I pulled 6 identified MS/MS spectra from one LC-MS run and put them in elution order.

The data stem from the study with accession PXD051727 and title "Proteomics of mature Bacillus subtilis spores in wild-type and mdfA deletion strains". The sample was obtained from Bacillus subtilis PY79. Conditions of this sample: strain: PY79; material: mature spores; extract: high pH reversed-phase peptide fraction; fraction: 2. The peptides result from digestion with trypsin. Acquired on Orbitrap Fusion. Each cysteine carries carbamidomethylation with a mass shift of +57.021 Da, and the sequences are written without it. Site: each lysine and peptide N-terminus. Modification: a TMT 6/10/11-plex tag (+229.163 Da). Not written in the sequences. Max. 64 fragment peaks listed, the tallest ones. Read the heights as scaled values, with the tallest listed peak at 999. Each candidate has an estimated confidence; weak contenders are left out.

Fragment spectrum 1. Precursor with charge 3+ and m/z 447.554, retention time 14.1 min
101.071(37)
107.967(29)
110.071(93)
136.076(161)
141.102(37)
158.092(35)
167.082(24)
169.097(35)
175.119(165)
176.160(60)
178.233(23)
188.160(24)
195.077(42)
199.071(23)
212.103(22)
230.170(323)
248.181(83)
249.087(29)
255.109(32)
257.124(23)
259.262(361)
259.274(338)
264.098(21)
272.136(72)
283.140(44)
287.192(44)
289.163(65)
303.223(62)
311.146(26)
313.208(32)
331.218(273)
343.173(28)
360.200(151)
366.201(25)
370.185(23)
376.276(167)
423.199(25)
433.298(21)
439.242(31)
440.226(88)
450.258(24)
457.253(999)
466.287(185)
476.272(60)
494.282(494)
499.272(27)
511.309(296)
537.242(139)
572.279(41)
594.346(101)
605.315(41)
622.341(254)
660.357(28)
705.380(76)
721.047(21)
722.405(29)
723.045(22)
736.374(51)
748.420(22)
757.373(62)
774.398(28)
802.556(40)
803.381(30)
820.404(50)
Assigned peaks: {"101.071": "imm Q", "136.076": "imm Y", "141.102": "internal PA-CO", "158.092": "y1-NH3", "169.097": "internal PA", "175.119": "y1", "230.170": "tag ion", "272.136": "y2-NH3", "283.140": "internal PAN", "289.163": "y2", "303.223": "a1", "331.218": "b1", "343.173": "y3-NH3", "360.200": "y3", "439.242": "y4-H2O", "440.226": "y4-NH3", "457.253": "y4", "466.287": "a2", "476.272": "b2-H2O", "494.282": "b2", "572.279": "y5", "594.346": "a3", "605.315": "b3-NH3", "622.341": "b3", "705.380": "b4-CH4SO", "820.404": "b5-CH4SO"}
Top candidate: TYQM[Oxidation]DPANR
Assignment confidence: 0.99
Mods: oxidation on M4; Matched intensity: 62%; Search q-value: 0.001; Order taken from the database: none

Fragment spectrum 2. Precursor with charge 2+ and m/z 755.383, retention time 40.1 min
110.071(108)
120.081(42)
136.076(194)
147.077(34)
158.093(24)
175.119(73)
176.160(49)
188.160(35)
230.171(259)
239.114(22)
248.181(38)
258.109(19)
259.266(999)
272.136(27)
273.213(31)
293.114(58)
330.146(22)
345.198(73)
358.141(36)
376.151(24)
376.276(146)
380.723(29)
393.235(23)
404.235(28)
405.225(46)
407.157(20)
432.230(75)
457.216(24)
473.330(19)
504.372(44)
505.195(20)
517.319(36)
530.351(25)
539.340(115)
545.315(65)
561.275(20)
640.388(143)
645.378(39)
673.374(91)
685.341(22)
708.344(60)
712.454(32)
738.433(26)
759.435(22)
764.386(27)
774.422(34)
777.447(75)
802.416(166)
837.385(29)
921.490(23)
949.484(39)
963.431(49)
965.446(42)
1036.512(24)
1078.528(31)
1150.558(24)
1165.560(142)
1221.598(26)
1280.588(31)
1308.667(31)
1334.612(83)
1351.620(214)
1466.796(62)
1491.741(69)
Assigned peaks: {"120.081": "imm F", "158.093": "y1-NH3", "175.119": "y1", "230.171": "tag ion", "272.136": "y2-NH3", "345.198": "b1", "404.235": "a2", "432.230": "b2", "457.216": "y4-NH3", "517.319": "a3", "545.315": "b3", "561.275": "y5", "645.378": "a4", "673.374": "b4", "708.344": "y6", "774.422": "a5", "802.416": "b5", "837.385": "y7", "921.490": "a6", "949.484": "b6", "965.446": "y8", "1036.512": "b7", "1078.528": "y9", "1150.558": "b8", "1165.560": "y10", "1221.598": "b9"}
Top candidate: DSLQEFSNANR
Assignment confidence: 0.90
Mods: only the fixed ones; Matched intensity: 33%; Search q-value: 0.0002; Order taken from the database: none

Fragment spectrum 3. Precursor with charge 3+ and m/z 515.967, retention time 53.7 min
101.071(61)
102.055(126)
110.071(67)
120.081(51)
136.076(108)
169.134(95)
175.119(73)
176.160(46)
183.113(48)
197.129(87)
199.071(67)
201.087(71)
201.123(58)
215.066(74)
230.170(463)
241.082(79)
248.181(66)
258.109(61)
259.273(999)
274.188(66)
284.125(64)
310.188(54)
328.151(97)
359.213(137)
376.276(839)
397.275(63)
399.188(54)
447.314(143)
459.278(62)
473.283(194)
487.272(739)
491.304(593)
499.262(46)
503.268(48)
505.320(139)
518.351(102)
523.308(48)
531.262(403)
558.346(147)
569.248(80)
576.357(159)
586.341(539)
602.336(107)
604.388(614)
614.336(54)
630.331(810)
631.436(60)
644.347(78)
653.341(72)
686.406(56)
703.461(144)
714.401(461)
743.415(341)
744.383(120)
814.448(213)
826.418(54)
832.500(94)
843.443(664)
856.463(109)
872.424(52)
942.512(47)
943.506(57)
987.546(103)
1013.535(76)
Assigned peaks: {"101.071": "imm Q", "102.055": "imm E", "230.170": "tag ion", "258.109": "internal QE", "359.213": "b1", "376.276": "y1", "459.278": "a2", "487.272": "b2", "491.304": "y2", "558.346": "a3", "586.341": "b3", "604.388": "y3", "686.406": "a4", "703.461": "y4", "714.401": "b4", "826.418": "b5-NH3", "832.500": "y5", "843.443": "b5", "942.512": "b6"}
Top candidate: EQVQEVLDK
Assignment confidence: 0.99
Mods: only the fixed ones; Matched intensity: 50%; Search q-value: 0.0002; Order taken from the database: none

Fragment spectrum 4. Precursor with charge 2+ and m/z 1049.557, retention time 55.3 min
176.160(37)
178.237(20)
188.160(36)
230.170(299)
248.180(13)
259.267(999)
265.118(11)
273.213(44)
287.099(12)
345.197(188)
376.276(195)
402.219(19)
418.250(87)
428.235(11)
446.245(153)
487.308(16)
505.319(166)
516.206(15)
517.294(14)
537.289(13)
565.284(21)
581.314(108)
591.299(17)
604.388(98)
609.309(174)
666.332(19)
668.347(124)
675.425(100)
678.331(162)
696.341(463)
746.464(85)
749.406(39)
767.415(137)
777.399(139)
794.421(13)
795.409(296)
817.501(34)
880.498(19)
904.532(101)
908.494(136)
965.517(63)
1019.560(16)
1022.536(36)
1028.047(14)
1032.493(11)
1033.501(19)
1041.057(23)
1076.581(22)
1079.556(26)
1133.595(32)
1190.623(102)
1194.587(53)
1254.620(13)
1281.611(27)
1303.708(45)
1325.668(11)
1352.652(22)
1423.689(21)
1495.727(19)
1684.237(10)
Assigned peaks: {"230.170": "tag ion", "265.118": "internal TY", "287.099": "internal GGGD", "345.197": "b1", "376.276": "y1", "418.250": "a2", "428.235": "b2-H2O", "446.245": "b2", "487.308": "y2-H2O", "505.319": "y2", "581.314": "a3", "591.299": "b3-H2O", "604.388": "y3", "609.309": "b3", "668.347": "a4", "675.425": "y4", "678.331": "b4-H2O", "696.341": "b4", "746.464": "y5", "767.415": "a5", "777.399": "b5-H2O", "795.409": "b5", "817.501": "y6", "880.498": "a6", "904.532": "y7", "908.494": "b6", "965.517": "b7", "1019.560": "y8", "1022.536": "b8", "1076.581": "y9", "1079.556": "b9", "1133.595": "y10", "1190.623": "y11", "1194.587": "b10", "1281.611": "b11", "1303.708": "y12", "1352.652": "b12", "1423.689": "b13"}
Top candidate: DTYSVIGGGDSAAAVEK
Assignment confidence: 0.99
Mods: only the fixed ones; Matched intensity: 73%; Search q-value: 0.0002; Order taken from the database: none

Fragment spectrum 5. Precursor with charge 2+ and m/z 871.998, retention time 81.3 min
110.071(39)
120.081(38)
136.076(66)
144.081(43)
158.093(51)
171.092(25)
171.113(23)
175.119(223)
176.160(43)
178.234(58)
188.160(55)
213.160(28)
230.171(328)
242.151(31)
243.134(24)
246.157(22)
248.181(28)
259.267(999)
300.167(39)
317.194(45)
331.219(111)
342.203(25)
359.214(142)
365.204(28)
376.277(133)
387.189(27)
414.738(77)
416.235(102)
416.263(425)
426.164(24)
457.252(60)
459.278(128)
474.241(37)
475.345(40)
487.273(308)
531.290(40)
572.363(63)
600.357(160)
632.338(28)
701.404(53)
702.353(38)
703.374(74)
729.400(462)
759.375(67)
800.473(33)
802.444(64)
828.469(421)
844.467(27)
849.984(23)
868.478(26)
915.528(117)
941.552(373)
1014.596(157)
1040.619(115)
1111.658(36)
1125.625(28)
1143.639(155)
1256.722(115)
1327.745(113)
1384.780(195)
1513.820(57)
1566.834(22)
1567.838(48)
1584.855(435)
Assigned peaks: {"158.093": "y1-NH3", "171.113": "internal VA", "175.119": "y1", "213.160": "internal VL", "230.171": "tag ion", "242.151": "internal GAI", "243.134": "internal IE", "246.157": "y2", "300.167": "y3-NH3", "317.194": "y3", "331.219": "a1", "342.203": "internal IEV", "359.214": "b1", "387.189": "internal VATD", "416.235": "b2", "416.263": "y4", "459.278": "a3", "487.273": "b3", "531.290": "y5", "572.363": "a4", "600.357": "b4", "632.338": "y6", "701.404": "a5", "703.374": "y7", "729.400": "b5", "800.473": "a6", "802.444": "y8", "828.469": "b6", "915.528": "y9", "941.552": "b7", "1014.596": "y10", "1040.619": "b8", "1111.658": "b9", "1125.625": "y11-H2O", "1143.639": "y11", "1256.722": "y12", "1327.745": "b11", "1384.780": "y14"}
Top candidate: EGAIEVLVATDVAAR
Assignment confidence: 0.99
Mods: only the fixed ones; Matched intensity: 66%; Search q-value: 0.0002; Order taken from the database: none

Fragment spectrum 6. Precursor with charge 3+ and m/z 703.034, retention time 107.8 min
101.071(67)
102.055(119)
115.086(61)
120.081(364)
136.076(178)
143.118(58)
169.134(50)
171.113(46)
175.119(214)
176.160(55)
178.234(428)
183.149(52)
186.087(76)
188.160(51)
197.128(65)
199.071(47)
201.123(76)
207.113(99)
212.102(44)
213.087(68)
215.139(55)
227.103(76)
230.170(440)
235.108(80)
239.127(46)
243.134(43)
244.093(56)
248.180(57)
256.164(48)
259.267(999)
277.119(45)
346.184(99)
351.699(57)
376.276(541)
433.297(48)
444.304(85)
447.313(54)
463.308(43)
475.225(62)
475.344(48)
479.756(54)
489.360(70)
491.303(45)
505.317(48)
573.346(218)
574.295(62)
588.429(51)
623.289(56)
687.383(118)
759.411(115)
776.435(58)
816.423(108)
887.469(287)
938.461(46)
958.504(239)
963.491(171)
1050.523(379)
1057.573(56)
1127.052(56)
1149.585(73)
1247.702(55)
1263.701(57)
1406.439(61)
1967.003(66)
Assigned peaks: {"101.071": "imm Q", "102.055": "imm E", "120.081": "imm F", "175.119": "y1", "230.170": "tag ion", "346.184": "y3", "444.304": "b2", "475.225": "y4", "573.346": "b3", "574.295": "y5", "687.383": "y6", "759.411": "b5", "816.423": "y7", "887.469": "b6", "958.504": "b7", "963.491": "y8", "1050.523": "y9", "1057.573": "b8", "1149.585": "y10"}
Top candidate: TLEEGQAVSFEIVEGNR
Assignment confidence: 0.99
Mods: only the fixed ones; Matched intensity: 42%; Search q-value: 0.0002; Order taken from the database: T1-L2, E4-G5, G15-N16